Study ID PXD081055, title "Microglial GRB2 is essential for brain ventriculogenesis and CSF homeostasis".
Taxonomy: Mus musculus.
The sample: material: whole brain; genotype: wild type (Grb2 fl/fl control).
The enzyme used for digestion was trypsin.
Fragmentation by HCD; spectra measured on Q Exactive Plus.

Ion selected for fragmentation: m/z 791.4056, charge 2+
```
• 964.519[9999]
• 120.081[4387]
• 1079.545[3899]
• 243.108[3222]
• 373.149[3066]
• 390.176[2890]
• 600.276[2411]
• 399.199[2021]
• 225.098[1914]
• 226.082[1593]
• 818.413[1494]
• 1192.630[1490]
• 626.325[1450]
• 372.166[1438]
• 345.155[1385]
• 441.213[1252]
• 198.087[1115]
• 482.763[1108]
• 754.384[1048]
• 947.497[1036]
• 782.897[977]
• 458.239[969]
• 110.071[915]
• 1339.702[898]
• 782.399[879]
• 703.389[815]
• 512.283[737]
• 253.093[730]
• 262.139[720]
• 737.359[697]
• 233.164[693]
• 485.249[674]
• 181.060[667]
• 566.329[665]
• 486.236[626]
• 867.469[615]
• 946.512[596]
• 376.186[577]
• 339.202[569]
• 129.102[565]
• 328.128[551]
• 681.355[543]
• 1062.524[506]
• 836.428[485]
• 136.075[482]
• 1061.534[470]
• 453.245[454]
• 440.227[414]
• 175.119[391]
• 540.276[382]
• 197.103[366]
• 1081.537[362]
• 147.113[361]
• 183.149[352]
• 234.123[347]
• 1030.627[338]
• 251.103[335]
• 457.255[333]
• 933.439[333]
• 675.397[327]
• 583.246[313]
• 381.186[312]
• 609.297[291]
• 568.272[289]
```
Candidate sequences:
1. QNFIDPLQNLHDK, 99%
Modifications: none; Chemical formula: C70H108N20O22; Error: +1.2 ppm; Bond coverage: 11 of 12; Order not fixed by the main ion series: Q1-N2
Peaks accounted for:
y1	147.113
y2	262.139
y3	399.199
y4	512.283
y5	626.325
y6	754.384
y7	867.469
y8	964.519
y8^2	482.763
y9	1079.545
y9^2	540.276
y10	1192.630
y11	1339.702
b2	243.108
b3	390.176
y1-H2O	129.102
y3-H2O	381.186
y5-NH3	609.297
y6-NH3	737.359
y8-H2O	946.512
y8-NH3	947.497
y9-H2O	1061.534
y9-NH3	1062.524
b2-H2O	225.098
b2-NH3	226.082
b3-H2O	372.166
b3-NH3	373.149
b4-H2O	485.249
b4-NH3	486.236
b5-H2O	600.276
precursor-H2O^2	782.399
precursor-NH3^2	782.897
int(HD)	253.093
int(PLQ)	339.202
int(FID)	376.186
int(PLQN)	453.245
int(PLQNL)	566.329
int(PLQNLH)	703.389
immonium H	110.071
immonium F	120.081